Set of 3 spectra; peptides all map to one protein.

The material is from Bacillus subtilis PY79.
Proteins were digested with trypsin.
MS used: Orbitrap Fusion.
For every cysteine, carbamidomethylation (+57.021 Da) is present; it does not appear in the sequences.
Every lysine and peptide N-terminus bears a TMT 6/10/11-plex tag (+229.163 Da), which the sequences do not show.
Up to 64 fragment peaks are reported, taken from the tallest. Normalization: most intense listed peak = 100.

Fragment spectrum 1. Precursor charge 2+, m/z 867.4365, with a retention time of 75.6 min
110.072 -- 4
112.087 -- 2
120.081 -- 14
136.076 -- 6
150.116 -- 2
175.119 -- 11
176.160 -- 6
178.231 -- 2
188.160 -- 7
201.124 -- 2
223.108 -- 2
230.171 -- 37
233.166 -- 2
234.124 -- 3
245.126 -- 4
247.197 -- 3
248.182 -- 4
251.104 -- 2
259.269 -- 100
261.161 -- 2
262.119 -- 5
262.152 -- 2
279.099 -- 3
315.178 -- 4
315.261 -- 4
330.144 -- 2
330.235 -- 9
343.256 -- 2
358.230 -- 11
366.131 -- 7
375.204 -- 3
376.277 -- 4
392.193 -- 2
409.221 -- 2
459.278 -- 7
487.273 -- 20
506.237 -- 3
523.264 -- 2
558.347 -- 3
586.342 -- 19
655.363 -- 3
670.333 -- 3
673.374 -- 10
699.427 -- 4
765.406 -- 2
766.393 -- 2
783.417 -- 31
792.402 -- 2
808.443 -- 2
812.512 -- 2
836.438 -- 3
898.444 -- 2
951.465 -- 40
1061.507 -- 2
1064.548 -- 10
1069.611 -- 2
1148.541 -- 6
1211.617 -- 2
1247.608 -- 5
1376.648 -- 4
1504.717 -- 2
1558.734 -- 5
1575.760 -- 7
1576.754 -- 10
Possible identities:
1) QEVSYDLFNFSR [confident, 99%]
Ion assignments: 112.09 Imm-R-NH3 | 120.08 Imm-F | 136.08 Imm-Y | 175.12 y(1) | 223.11 int(SY-CO) | 230.17 cleaved tag | 233.17 int(LF-CO) | 234.12 int(FN-CO) | 245.13 y(2)-NH3 | 251.10 int(SY) | 261.16 int(LF) | 262.12 int(FN) | 262.15 y(2) | 279.10 int(YD) | 330.24 a(1) | 358.23 b(1) | 366.13 int(SYD) | 375.20 int(LFN) | 392.19 y(3)-NH3 | 409.22 y(3) | 459.28 a(2) | 487.27 b(2) | 506.24 y(4)-NH3 | 523.26 y(4) | 558.35 a(3) | 586.34 b(3) | 655.36 b(4)-H2O | 670.33 y(5) | 673.37 b(4) | 765.41 y(6)-H2O | 766.39 y(6)-NH3 | 783.42 y(6) | 808.44 a(5) | 836.44 b(5) | 898.44 y(7) | 951.47 b(6) | 1061.51 y(8) | 1064.55 b(7) | 1148.54 y(9) | 1211.62 b(8) | 1247.61 y(10) | 1376.65 y(11)

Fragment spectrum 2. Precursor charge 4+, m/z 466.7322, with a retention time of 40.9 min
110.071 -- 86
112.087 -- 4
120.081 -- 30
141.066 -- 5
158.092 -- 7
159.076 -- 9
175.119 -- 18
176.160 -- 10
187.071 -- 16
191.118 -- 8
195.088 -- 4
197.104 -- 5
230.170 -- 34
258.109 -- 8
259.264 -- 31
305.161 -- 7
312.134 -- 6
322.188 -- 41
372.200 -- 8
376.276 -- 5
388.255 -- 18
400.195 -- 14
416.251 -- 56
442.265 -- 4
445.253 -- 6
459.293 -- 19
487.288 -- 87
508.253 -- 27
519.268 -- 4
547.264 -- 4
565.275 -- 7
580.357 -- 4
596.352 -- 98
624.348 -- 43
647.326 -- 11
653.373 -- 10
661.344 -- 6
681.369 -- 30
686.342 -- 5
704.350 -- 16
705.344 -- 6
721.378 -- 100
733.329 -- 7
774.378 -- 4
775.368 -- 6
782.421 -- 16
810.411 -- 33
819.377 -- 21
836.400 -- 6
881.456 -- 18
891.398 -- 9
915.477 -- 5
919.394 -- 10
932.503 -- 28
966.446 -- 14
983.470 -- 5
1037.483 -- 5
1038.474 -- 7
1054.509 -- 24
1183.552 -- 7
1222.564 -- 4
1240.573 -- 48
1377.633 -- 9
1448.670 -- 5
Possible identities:
1) WAHGEAFDGRGEFR [confident, 99%]
Ion assignments: 110.07 Imm-H | 112.09 Imm-R-NH3 | 120.08 Imm-F | 158.09 y(1)-NH3 | 159.08 int(GE-CO) | 175.12 y(1) | 187.07 int(GE) | 195.09 int(HG) | 230.17 cleaved tag | 258.11 int(GEA) | 305.16 y(2)-NH3 | 322.19 y(2) | 388.26 a(1) | 400.20 int(GRGE) | 416.25 b(1) | 459.29 a(2) | 487.29 b(2) | 508.25 y(4) | 596.35 a(3) | 624.35 b(3) | 647.33 y(5)-NH3 | 653.37 a(4) | 681.37 b(4) | 704.35 y(6)-NH3 | 721.38 y(6) | 782.42 a(5) | 810.41 b(5) | 819.38 y(7)-NH3 | 836.40 y(7) | 881.46 b(6) | 966.45 y(8)-NH3 | 983.47 y(8) | 1037.48 y(9)-NH3 | 1054.51 y(9) | 1183.55 y(10) | 1222.56 y(11)-H2O | 1240.57 y(11) | 1377.63 y(12) | 1448.67 y(13)

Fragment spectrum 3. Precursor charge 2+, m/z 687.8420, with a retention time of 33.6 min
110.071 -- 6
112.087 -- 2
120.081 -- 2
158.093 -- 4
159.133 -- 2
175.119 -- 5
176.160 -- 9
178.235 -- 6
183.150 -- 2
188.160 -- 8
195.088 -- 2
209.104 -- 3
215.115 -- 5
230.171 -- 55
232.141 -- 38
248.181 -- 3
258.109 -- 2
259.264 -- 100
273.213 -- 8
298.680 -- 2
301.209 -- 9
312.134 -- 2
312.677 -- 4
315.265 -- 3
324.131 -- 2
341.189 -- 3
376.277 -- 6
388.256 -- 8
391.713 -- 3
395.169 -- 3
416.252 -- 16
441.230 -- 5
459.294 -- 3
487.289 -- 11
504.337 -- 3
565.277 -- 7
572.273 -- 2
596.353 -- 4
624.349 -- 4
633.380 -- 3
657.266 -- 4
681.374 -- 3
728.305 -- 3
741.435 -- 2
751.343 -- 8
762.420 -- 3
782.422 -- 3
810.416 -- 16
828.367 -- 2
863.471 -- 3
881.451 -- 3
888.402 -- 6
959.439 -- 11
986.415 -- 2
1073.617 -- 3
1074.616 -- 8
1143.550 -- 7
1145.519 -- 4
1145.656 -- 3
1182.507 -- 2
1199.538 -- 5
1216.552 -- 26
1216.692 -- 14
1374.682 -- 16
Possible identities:
1) WAHGEAFDGR [confident, 99%]
Ion assignments: 110.07 Imm-H | 112.09 Imm-R-NH3 | 120.08 Imm-F | 158.09 y(1)-NH3 | 175.12 y(1) | 215.12 y(2)-NH3 | 230.17 cleaved tag | 232.14 y(2) | 258.11 int(GEA) | 324.13 int(HGE) | 388.26 a(1) | 395.17 int(AHGE) | 416.25 b(1) | 441.23 b(6) 2+ | 459.29 a(2) | 487.29 b(2) | 565.28 y(5) | 572.27 b(8) 2+ | 596.35 a(3) | 624.35 b(3) | 681.37 b(4) | 751.34 y(7) | 782.42 a(5) | 810.42 b(5) | 881.45 b(6) | 888.40 y(8) | 959.44 y(9) | 1143.55 b(8) | 1374.68 parent
Further peaks fit a co-eluting peptide: APLTEEQK (2+), giving 376.28 y(1) | 504.34 y(2) | 633.38 y(3) | 741.44 b(5) | 762.42 y(4) | 863.47 y(5) | 1073.62 y(7)

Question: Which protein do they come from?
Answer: Uncharacterized protein YjqC (yjqC, O34423).

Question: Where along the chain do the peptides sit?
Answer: QEVSYDLFNFSR (214-225), WAHGEAFDGR (234-243), WAHGEAFDGRGEFR (234-247).

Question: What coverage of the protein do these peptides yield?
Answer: 9%, that is 26 of 278 residues.